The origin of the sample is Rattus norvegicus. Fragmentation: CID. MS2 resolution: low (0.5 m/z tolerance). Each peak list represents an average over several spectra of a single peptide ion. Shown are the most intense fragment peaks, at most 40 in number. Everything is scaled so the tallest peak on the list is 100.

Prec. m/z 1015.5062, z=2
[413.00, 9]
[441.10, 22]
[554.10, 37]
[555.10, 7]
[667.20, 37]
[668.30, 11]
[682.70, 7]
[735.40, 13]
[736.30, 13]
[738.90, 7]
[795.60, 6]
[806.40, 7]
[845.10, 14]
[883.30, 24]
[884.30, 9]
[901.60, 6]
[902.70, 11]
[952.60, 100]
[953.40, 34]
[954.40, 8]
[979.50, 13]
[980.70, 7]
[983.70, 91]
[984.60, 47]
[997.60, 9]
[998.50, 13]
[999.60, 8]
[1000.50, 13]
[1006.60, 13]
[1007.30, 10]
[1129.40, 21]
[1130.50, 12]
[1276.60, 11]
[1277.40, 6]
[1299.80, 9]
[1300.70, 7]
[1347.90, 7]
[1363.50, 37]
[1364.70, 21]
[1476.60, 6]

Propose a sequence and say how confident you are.
Q(-17.03)DDVLISFLPLAHM(+15.99)FER
Estimated confidence: secure

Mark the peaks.
b5 = 554.10, b6 = 667.20, y11 = 1363.50, b8-H2O = 883.30, b4 = 441.10, y9 = 1129.40, y11+i = 1364.70, y14^2 = 845.10, y5 = 735.40, parent-H2O^2 = 1006.60, y8-H2O = 998.50, y9+i = 1130.50, y15^2 = 902.70, y10 = 1276.60, b6+i = 668.30, parent-NH3^2 = 1007.30, a4 = 413.00, y8-H2O+i = 999.60, y11^2 = 682.70, b5+i = 555.10, y6 = 806.40, y12^2 = 738.90, y10+i = 1277.40, y13^2 = 795.60, y12 = 1476.60

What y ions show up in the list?
y5, y6, y9, y10, y11, y12, y13, y14 and y15.

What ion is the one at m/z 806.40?
That peak, m/z 806.40, is y6: the last 6 residues (AHMFER), charge 1+.

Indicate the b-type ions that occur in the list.
b4, b5 and b6.